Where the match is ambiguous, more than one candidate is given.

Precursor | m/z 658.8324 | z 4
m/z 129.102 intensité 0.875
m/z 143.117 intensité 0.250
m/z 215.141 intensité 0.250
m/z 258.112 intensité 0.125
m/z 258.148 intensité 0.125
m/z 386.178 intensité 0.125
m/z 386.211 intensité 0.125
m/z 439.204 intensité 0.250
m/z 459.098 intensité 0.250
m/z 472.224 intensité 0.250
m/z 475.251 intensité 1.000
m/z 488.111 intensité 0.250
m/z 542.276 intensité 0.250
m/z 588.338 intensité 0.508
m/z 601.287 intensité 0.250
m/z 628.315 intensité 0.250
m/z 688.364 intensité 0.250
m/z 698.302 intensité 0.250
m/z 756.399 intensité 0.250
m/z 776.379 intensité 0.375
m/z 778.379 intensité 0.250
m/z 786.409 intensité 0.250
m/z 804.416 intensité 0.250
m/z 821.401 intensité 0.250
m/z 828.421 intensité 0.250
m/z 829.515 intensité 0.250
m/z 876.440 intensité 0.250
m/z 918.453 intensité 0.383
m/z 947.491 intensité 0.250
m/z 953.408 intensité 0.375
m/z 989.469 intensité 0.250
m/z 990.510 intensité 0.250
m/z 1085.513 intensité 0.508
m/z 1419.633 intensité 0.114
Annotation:
y4+	475.251
y5+ +I	588.338
y8+ +DNT	918.453
b8+	828.421
b10+ +QE	1085.513
b12++ +LG	628.315
y1-H2O+	129.102
y2-NH3+	258.148
y7-NH3+	786.409
Putative IDs:
  VKPDTSAEQELGFLQADNTIAEQK [good]
Modifications: none; Chemical formula: C113H182N30O42; Monoisotopic mass: 2631.3028 Da; Explained intensity: 41%; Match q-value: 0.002; Stretches of unproven order: V1-E8, Q9-E10, L11-G12, F13-A16, D17-T19, A21-K24

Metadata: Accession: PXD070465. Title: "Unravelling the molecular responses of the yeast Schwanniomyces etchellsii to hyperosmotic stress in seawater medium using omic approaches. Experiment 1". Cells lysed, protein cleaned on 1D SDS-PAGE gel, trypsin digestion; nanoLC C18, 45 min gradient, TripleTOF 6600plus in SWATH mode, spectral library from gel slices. Sample details: organism: Schwanniomyces etchellsii; strain: CECT 11406; material: yeast cells. Digestion protease: trypsin. What were the spectra measured on? TripleTOF 6600+.